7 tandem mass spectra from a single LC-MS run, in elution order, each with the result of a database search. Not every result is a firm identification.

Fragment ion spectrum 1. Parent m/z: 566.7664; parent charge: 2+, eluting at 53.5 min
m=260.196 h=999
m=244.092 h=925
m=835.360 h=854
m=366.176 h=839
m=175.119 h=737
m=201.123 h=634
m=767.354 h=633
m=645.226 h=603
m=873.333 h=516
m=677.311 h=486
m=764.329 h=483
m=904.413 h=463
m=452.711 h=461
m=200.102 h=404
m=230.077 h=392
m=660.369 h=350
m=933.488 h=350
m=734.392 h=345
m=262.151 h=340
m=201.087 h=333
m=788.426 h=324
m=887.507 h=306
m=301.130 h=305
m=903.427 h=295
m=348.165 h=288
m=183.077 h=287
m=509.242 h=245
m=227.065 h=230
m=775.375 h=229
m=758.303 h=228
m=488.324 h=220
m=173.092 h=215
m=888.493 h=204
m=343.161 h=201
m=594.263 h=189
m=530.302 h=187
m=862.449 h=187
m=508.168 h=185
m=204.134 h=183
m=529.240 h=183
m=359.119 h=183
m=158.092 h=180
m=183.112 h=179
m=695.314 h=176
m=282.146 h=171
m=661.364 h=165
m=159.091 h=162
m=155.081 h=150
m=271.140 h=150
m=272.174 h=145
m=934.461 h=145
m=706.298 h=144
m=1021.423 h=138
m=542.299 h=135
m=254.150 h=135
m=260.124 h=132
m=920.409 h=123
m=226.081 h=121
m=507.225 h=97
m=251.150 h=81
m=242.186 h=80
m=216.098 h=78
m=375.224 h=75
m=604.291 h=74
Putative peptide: DLHYNDDIK, 0.99
Elemental formula: C49H73N13O18 | Protein: Enoyl-CoA hydratase/isomerase family protein (SPOA0404, Q5LKH7)
Marked peaks:
m=260.196 h=999 [y2]
m=244.092 h=925 [unknown]
m=835.360 h=854 [unknown]
m=366.176 h=839 [b3]
m=175.119 h=737 [unknown]
m=201.123 h=634 [a2]
m=767.354 h=633 [y6]
m=645.226 h=603 [unknown]
m=873.333 h=516 [b7]
m=677.311 h=486 [unknown]
m=764.329 h=483 [unknown]
m=904.413 h=463 [y7]
m=452.711 h=461 [y7^2+]
m=200.102 h=404 [unknown]
m=230.077 h=392 [unknown]
m=660.369 h=350 [unknown]
m=933.488 h=350 [unknown]
m=734.392 h=345 [unknown]
m=262.151 h=340 [unknown]
m=201.087 h=333 [unknown]
m=788.426 h=324 [unknown]
m=887.507 h=306 [unknown]
m=301.130 h=305 [unknown]
m=903.427 h=295 [unknown]
m=348.165 h=288 [b3-H2O]
m=183.077 h=287 [unknown]
m=509.242 h=245 [unknown]
m=227.065 h=230 [unknown]
m=775.375 h=229 [unknown]
m=758.303 h=228 [b6]
m=488.324 h=220 [unknown]
m=173.092 h=215 [unknown]
m=888.493 h=204 [unknown]
m=343.161 h=201 [unknown]
m=594.263 h=189 [unknown]
m=530.302 h=187 [unknown]
m=862.449 h=187 [unknown]
m=508.168 h=185 [int. YNDD]
m=204.134 h=183 [unknown]
m=529.240 h=183 [b4]
m=359.119 h=183 [unknown]
m=158.092 h=180 [unknown]
m=183.112 h=179 [unknown]
m=695.314 h=176 [unknown]
m=282.146 h=171 [unknown]
m=661.364 h=165 [unknown]
m=159.091 h=162 [unknown]
m=155.081 h=150 [unknown]
m=271.140 h=150 [unknown]
m=272.174 h=145 [unknown]
m=934.461 h=145 [unknown]
m=706.298 h=144 [unknown]
m=1021.423 h=138 [unknown]
m=542.299 h=135 [unknown]
m=254.150 h=135 [unknown]
m=260.124 h=132 [unknown]
m=920.409 h=123 [unknown]
m=226.081 h=121 [unknown]
m=507.225 h=97 [unknown]
m=251.150 h=81 [unknown]
m=242.186 h=80 [y2-H2O]
m=216.098 h=78 [unknown]
m=375.224 h=75 [y3]
m=604.291 h=74 [y5]
Further peaks fit a co-eluting peptide: AQAQGFGGQIR/2 at m/z 566.79, with 175.119 (y1); 200.102 (b2); 271.140 (b3); 530.302 (y5); 734.392 (y7); 862.449 (y8); 933.488 (y9)

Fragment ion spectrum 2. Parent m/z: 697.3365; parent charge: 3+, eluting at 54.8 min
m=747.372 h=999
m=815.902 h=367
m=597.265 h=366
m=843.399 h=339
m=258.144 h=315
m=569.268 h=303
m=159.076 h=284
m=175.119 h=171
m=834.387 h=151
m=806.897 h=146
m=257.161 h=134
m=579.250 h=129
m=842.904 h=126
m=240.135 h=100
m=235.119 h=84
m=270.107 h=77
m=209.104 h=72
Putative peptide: TGETAHPGYDRPTSITMQK, 0.60; other, 0.40
Marked peaks:
m=747.372 h=999 [y13^2+]
m=815.902 h=367 [y14^2+]
m=597.265 h=366 [b6]
m=843.399 h=339 [unknown]
m=258.144 h=315 [y2-NH3]
m=569.268 h=303 [a6]
m=159.076 h=284 [b2]
m=175.119 h=171 [unknown]
m=834.387 h=151 [b16-NH3^2+]
m=806.897 h=146 [y14-H2O^2+]
m=257.161 h=134 [y2-H2O]
m=579.250 h=129 [b6-H2O]
m=842.904 h=126 [b16^2+]
m=240.135 h=100 [unknown]
m=235.119 h=84 [int. HP]
m=270.107 h=77 [b3-H2O]
m=209.104 h=72 [int. AH]

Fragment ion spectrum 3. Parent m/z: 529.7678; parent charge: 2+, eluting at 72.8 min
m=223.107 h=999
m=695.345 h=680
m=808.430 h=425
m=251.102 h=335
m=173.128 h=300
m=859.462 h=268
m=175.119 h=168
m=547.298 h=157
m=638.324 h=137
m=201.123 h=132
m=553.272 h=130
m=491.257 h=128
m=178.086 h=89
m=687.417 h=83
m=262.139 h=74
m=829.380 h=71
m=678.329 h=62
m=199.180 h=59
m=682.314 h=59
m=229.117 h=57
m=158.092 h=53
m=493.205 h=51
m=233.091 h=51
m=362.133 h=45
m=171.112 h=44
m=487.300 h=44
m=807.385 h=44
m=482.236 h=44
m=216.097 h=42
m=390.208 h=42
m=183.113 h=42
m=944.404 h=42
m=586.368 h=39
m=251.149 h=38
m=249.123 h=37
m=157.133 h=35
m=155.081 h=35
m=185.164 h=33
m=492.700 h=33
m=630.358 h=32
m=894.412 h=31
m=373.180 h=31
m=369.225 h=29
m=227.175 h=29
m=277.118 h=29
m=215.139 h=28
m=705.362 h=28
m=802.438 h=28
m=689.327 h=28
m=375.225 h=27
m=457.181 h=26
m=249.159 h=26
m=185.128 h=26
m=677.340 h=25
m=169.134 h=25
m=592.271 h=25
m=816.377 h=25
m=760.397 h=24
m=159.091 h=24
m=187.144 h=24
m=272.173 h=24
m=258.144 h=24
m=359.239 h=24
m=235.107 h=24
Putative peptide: SYLGFTNTR, 0.99
Elemental formula: C47H71N13O15 | Protein: Peptide synthase (SPO2712, Q5LPY4)
Marked peaks:
m=223.107 h=999 [a2]
m=695.345 h=680 [y6]
m=808.430 h=425 [y7]
m=251.102 h=335 [b2]
m=173.128 h=300 [unknown]
m=859.462 h=268 [unknown]
m=175.119 h=168 [y1]
m=547.298 h=157 [unknown]
m=638.324 h=137 [y5]
m=201.123 h=132 [unknown]
m=553.272 h=130 [unknown]
m=491.257 h=128 [y4]
m=178.086 h=89 [unknown]
m=687.417 h=83 [unknown]
m=262.139 h=74 [unknown]
m=829.380 h=71 [unknown]
m=678.329 h=62 [unknown]
m=199.180 h=59 [unknown]
m=682.314 h=59 [unknown]
m=229.117 h=57 [unknown]
m=158.092 h=53 [y1-NH3]
m=493.205 h=51 [unknown]
m=233.091 h=51 [b2-H2O]
m=362.133 h=45 [unknown]
m=171.112 h=44 [int. LG]
m=487.300 h=44 [unknown]
m=807.385 h=44 [unknown]
m=482.236 h=44 [unknown]
m=216.097 h=42 [int. TN]
m=390.208 h=42 [y3]
m=183.113 h=42 [unknown]
m=944.404 h=42 [unknown]
m=586.368 h=39 [unknown]
m=251.149 h=38 [unknown]
m=249.123 h=37 [int. FT]
m=157.133 h=35 [unknown]
m=155.081 h=35 [unknown]
m=185.164 h=33 [unknown]
m=492.700 h=33 [unknown]
m=630.358 h=32 [unknown]
m=894.412 h=31 [unknown]
m=373.180 h=31 [y3-NH3]
m=369.225 h=29 [unknown]
m=227.175 h=29 [unknown]
m=277.118 h=29 [unknown]
m=215.139 h=28 [unknown]
m=705.362 h=28 [unknown]
m=802.438 h=28 [unknown]
m=689.327 h=28 [unknown]
m=375.225 h=27 [unknown]
m=457.181 h=26 [unknown]
m=249.159 h=26 [unknown]
m=185.128 h=26 [unknown]
m=677.340 h=25 [y6-H2O]
m=169.134 h=25 [unknown]
m=592.271 h=25 [unknown]
m=816.377 h=25 [unknown]
m=760.397 h=24 [unknown]
m=159.091 h=24 [unknown]
m=187.144 h=24 [unknown]
m=272.173 h=24 [unknown]
m=258.144 h=24 [unknown]
m=359.239 h=24 [unknown]
m=235.107 h=24 [unknown]
Further peaks fit a co-eluting peptide: LDFEASYGR/2 at m/z 529.25, with 229.117 (b2); 482.236 (y4); 553.272 (y5); 682.314 (y6); 829.380 (y7); 944.404 (y8)

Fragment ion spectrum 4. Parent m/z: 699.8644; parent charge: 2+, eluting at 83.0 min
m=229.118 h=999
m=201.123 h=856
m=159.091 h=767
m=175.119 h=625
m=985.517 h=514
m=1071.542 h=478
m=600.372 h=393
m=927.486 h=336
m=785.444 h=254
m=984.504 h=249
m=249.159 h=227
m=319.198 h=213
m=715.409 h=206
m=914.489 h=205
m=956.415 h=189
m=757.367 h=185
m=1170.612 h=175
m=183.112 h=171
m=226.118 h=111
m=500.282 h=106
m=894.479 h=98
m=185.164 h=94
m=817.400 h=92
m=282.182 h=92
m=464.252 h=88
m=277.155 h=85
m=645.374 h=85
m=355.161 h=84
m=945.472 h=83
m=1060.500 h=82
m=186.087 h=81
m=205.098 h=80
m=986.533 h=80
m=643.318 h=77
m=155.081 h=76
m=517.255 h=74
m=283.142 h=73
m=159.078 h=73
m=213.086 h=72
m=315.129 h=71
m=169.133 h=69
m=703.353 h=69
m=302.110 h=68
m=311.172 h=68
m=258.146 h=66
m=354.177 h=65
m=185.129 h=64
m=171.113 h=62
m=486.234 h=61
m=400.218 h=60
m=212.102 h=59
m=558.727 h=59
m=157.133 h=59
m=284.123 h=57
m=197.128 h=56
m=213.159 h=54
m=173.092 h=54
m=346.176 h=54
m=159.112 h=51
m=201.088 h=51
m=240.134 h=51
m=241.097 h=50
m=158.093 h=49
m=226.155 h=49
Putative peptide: VEVSGPDAGALLDR, 0.90
Elemental formula: C59H99N17O22 | Protein: Aminomethyl transferase family protein (SPO1592, Q5LT22)
Marked peaks:
m=229.118 h=999 [b2]
m=201.123 h=856 [a2]
m=159.091 h=767 [unknown]
m=175.119 h=625 [y1]
m=985.517 h=514 [unknown]
m=1071.542 h=478 [y11]
m=600.372 h=393 [unknown]
m=927.486 h=336 [y9]
m=785.444 h=254 [unknown]
m=984.504 h=249 [y10]
m=249.159 h=227 [unknown]
m=319.198 h=213 [unknown]
m=715.409 h=206 [y7]
m=914.489 h=205 [unknown]
m=956.415 h=189 [unknown]
m=757.367 h=185 [unknown]
m=1170.612 h=175 [y12]
m=183.112 h=171 [unknown]
m=226.118 h=111 [unknown]
m=500.282 h=106 [unknown]
m=894.479 h=98 [unknown]
m=185.164 h=94 [unknown]
m=817.400 h=92 [unknown]
m=282.182 h=92 [unknown]
m=464.252 h=88 [y9^2+]
m=277.155 h=85 [unknown]
m=645.374 h=85 [unknown]
m=355.161 h=84 [unknown]
m=945.472 h=83 [unknown]
m=1060.500 h=82 [unknown]
m=186.087 h=81 [unknown]
m=205.098 h=80 [unknown]
m=986.533 h=80 [unknown]
m=643.318 h=77 [unknown]
m=155.081 h=76 [unknown]
m=517.255 h=74 [unknown]
m=283.142 h=73 [unknown]
m=159.078 h=73 [unknown]
m=213.086 h=72 [unknown]
m=315.129 h=71 [int. DAGA]
m=169.133 h=69 [unknown]
m=703.353 h=69 [unknown]
m=302.110 h=68 [unknown]
m=311.172 h=68 [unknown]
m=258.146 h=66 [unknown]
m=354.177 h=65 [unknown]
m=185.129 h=64 [unknown]
m=171.113 h=62 [unknown]
m=486.234 h=61 [unknown]
m=400.218 h=60 [unknown]
m=212.102 h=59 [unknown]
m=558.727 h=59 [unknown]
m=157.133 h=59 [unknown]
m=284.123 h=57 [int. PDA]
m=197.128 h=56 [unknown]
m=213.159 h=54 [unknown]
m=173.092 h=54 [unknown]
m=346.176 h=54 [unknown]
m=159.112 h=51 [unknown]
m=201.088 h=51 [unknown]
m=240.134 h=51 [unknown]
m=241.097 h=50 [unknown]
m=158.093 h=49 [y1-NH3]
m=226.155 h=49 [unknown]
Further peaks fit a co-eluting peptide: IDWAEGQPALTAK/2 at m/z 700.36, with 319.198 (y3); 486.234 (b4); 600.372 (y6); 914.489 (y9)

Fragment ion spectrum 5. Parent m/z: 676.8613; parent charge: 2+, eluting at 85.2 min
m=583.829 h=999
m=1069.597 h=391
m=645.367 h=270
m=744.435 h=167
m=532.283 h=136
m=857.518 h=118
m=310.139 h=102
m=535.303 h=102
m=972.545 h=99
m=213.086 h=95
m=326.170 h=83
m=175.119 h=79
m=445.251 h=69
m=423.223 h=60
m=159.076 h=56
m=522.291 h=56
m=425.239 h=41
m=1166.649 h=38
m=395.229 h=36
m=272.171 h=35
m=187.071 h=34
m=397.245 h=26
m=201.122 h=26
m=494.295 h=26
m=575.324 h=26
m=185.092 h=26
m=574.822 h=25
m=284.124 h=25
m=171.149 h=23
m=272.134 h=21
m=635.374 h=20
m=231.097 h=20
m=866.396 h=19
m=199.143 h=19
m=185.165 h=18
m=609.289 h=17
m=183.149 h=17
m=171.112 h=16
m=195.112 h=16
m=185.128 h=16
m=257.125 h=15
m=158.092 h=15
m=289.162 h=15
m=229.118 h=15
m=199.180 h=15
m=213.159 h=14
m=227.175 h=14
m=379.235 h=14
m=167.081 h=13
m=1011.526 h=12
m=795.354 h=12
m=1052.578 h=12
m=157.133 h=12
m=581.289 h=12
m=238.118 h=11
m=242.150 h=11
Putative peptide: DAPPDLVLSGVNR, 0.99
Elemental formula: C58H97N17O20 | Protein: 5'-nucleotidase SurE (surE, Q5LQ08)
Marked peaks:
m=583.829 h=999 [y11^2+]
m=1069.597 h=391 [y10]
m=645.367 h=270 [y6]
m=744.435 h=167 [y7]
m=532.283 h=136 [y5]
m=857.518 h=118 [y8]
m=310.139 h=102 [int. PPD]
m=535.303 h=102 [y10^2+]
m=972.545 h=99 [y9]
m=213.086 h=95 [int. PD]
m=326.170 h=83 [int. PDL]
m=175.119 h=79 [y1]
m=445.251 h=69 [y4]
m=423.223 h=60 [int. PPDL]
m=159.076 h=56 [a2]
m=522.291 h=56 [int. PPDLV]
m=425.239 h=41 [int. PDLV]
m=1166.649 h=38 [y11]
m=395.229 h=36 [unknown]
m=272.171 h=35 [unknown]
m=187.071 h=34 [b2]
m=397.245 h=26 [unknown]
m=201.122 h=26 [int. LS]
m=494.295 h=26 [unknown]
m=575.324 h=26 [y11-H2O^2+ M+1]
m=185.092 h=26 [int. PD-CO]
m=574.822 h=25 [y11-H2O^2+]
m=284.124 h=25 [b3]
m=171.149 h=23 [unknown]
m=272.134 h=21 [y2-NH3]
m=635.374 h=20 [int. PPDLVL]
m=231.097 h=20 [unknown]
m=866.396 h=19 [unknown]
m=199.143 h=19 [unknown]
m=185.165 h=18 [int. LV-CO]
m=609.289 h=17 [b6]
m=183.149 h=17 [unknown]
m=171.112 h=16 [unknown]
m=195.112 h=16 [int. PP]
m=185.128 h=16 [unknown]
m=257.125 h=15 [unknown]
m=158.092 h=15 [y1-NH3]
m=289.162 h=15 [y2]
m=229.118 h=15 [int. DL]
m=199.180 h=15 [unknown]
m=213.159 h=14 [int. LV]
m=227.175 h=14 [unknown]
m=379.235 h=14 [unknown]
m=167.081 h=13 [unknown]
m=1011.526 h=12 [unknown]
m=795.354 h=12 [unknown]
m=1052.578 h=12 [y10-NH3]
m=157.133 h=12 [unknown]
m=581.289 h=12 [a6]
m=238.118 h=11 [unknown]
m=242.150 h=11 [unknown]

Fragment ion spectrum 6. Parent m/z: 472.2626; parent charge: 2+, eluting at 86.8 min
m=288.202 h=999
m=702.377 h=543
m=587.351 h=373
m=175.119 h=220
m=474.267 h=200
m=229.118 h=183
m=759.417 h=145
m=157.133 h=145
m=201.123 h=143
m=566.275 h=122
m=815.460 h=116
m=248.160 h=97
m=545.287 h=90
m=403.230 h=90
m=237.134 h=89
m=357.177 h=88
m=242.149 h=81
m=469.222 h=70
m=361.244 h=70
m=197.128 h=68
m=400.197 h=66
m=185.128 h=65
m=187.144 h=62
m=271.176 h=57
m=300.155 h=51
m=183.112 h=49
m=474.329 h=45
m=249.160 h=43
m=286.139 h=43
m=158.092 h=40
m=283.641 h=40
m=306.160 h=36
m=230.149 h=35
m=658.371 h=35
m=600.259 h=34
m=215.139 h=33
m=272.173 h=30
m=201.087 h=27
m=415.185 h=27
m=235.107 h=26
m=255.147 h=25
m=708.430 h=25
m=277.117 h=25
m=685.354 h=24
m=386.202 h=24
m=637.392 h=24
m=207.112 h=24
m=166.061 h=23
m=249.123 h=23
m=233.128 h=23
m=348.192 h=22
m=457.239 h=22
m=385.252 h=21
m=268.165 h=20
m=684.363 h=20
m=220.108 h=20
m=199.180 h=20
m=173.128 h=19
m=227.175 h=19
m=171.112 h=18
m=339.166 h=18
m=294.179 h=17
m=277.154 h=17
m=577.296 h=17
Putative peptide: GALDLADIR, 0.99
Elemental formula: C40H70N12O14 | Protein: ATP-dependent RNA helicase, DEAD/DEAH box family (SPO3833, Q5LLT8)
Marked peaks:
m=288.202 h=999 [y2]
m=702.377 h=543 [y6]
m=587.351 h=373 [y5]
m=175.119 h=220 [y1]
m=474.267 h=200 [y4]
m=229.118 h=183 [int. LD]
m=759.417 h=145 [unknown]
m=157.133 h=145 [int. AL-CO]
m=201.123 h=143 [int. LD-CO]
m=566.275 h=122 [unknown]
m=815.460 h=116 [y7]
m=248.160 h=97 [unknown]
m=545.287 h=90 [unknown]
m=403.230 h=90 [y3]
m=237.134 h=89 [unknown]
m=357.177 h=88 [b4]
m=242.149 h=81 [b3]
m=469.222 h=70 [unknown]
m=361.244 h=70 [unknown]
m=197.128 h=68 [unknown]
m=400.197 h=66 [unknown]
m=185.128 h=65 [int. AL]
m=187.144 h=62 [unknown]
m=271.176 h=57 [y2-NH3]
m=300.155 h=51 [int. ALD]
m=183.112 h=49 [unknown]
m=474.329 h=45 [unknown]
m=249.160 h=43 [unknown]
m=286.139 h=43 [unknown]
m=158.092 h=40 [y1-NH3]
m=283.641 h=40 [unknown]
m=306.160 h=36 [unknown]
m=230.149 h=35 [unknown]
m=658.371 h=35 [unknown]
m=600.259 h=34 [unknown]
m=215.139 h=33 [unknown]
m=272.173 h=30 [unknown]
m=201.087 h=27 [unknown]
m=415.185 h=27 [int. DLAD]
m=235.107 h=26 [unknown]
m=255.147 h=25 [unknown]
m=708.430 h=25 [unknown]
m=277.117 h=25 [unknown]
m=685.354 h=24 [y6-NH3]
m=386.202 h=24 [y3-NH3]
m=637.392 h=24 [unknown]
m=207.112 h=24 [unknown]
m=166.061 h=23 [unknown]
m=249.123 h=23 [unknown]
m=233.128 h=23 [unknown]
m=348.192 h=22 [unknown]
m=457.239 h=22 [y4-NH3]
m=385.252 h=21 [unknown]
m=268.165 h=20 [unknown]
m=684.363 h=20 [y6-H2O]
m=220.108 h=20 [unknown]
m=199.180 h=20 [unknown]
m=173.128 h=19 [unknown]
m=227.175 h=19 [unknown]
m=171.112 h=18 [unknown]
m=339.166 h=18 [b4-H2O]
m=294.179 h=17 [y5^2+]
m=277.154 h=17 [unknown]
m=577.296 h=17 [unknown]

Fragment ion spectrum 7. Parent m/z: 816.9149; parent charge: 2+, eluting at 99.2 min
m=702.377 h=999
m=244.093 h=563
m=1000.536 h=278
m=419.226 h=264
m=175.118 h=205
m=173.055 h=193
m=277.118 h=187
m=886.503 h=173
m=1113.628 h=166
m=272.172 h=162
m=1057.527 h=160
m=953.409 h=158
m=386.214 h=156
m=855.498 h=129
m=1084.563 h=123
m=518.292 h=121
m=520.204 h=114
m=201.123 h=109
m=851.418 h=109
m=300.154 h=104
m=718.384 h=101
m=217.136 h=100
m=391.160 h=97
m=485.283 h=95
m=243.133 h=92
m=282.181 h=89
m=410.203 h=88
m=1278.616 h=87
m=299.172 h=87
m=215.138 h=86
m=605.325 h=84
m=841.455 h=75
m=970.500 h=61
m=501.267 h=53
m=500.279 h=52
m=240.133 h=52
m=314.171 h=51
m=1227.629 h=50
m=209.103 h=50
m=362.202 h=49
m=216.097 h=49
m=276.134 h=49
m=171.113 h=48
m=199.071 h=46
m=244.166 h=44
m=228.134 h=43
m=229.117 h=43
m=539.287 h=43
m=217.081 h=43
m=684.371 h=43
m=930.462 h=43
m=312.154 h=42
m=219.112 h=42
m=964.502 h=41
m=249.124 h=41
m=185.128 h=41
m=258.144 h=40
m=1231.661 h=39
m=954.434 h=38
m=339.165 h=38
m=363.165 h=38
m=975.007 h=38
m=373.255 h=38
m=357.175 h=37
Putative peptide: DGAFELNALPSVGSQK, 0.99
Elemental formula: C71H113N19O25 | Protein: Branched-chain amino acid ABC transporter, ATP-binding protein (SPO1018, Q5LUN5)
Marked peaks:
m=702.377 h=999 [y7]
m=244.093 h=563 [b3]
m=1000.536 h=278 [y10]
m=419.226 h=264 [y4]
m=175.118 h=205 [unknown]
m=173.055 h=193 [b2]
m=277.118 h=187 [int. FE]
m=886.503 h=173 [y9]
m=1113.628 h=166 [y11]
m=272.172 h=162 [unknown]
m=1057.527 h=160 [unknown]
m=953.409 h=158 [unknown]
m=386.214 h=156 [unknown]
m=855.498 h=129 [unknown]
m=1084.563 h=123 [unknown]
m=518.292 h=121 [y5]
m=520.204 h=114 [b5]
m=201.123 h=109 [unknown]
m=851.418 h=109 [unknown]
m=300.154 h=104 [unknown]
m=718.384 h=101 [unknown]
m=217.136 h=100 [unknown]
m=391.160 h=97 [b4]
m=485.283 h=95 [unknown]
m=243.133 h=92 [int. EL]
m=282.181 h=89 [int. ALP]
m=410.203 h=88 [unknown]
m=1278.616 h=87 [unknown]
m=299.172 h=87 [int. LNA]
m=215.138 h=86 [int. EL-CO]
m=605.325 h=84 [y6]
m=841.455 h=75 [unknown]
m=970.500 h=61 [unknown]
m=501.267 h=53 [y5-NH3]
m=500.279 h=52 [y5-H2O]
m=240.133 h=52 [unknown]
m=314.171 h=51 [unknown]
m=1227.629 h=50 [unknown]
m=209.103 h=50 [unknown]
m=362.202 h=49 [y3]
m=216.097 h=49 [a3]
m=276.134 h=49 [int. GAF]
m=171.113 h=48 [unknown]
m=199.071 h=46 [unknown]
m=244.166 h=44 [unknown]
m=228.134 h=43 [int. LN]
m=229.117 h=43 [unknown]
m=539.287 h=43 [unknown]
m=217.081 h=43 [unknown]
m=684.371 h=43 [y7-H2O]
m=930.462 h=43 [unknown]
m=312.154 h=42 [unknown]
m=219.112 h=42 [int. AF]
m=964.502 h=41 [unknown]
m=249.124 h=41 [int. FE-CO]
m=185.128 h=41 [int. AL]
m=258.144 h=40 [y2-NH3]
m=1231.661 h=39 [unknown]
m=954.434 h=38 [unknown]
m=339.165 h=38 [int. ELN-H2O]
m=363.165 h=38 [a4]
m=975.007 h=38 [unknown]
m=373.255 h=38 [unknown]
m=357.175 h=37 [int. ELN]

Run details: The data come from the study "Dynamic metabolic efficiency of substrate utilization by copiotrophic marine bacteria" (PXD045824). Organisms in this study: Alteromonas macleodii and Ruegeria pomeroyi DSS-3. The protease used was trypsin. Spectrometer: Orbitrap Fusion.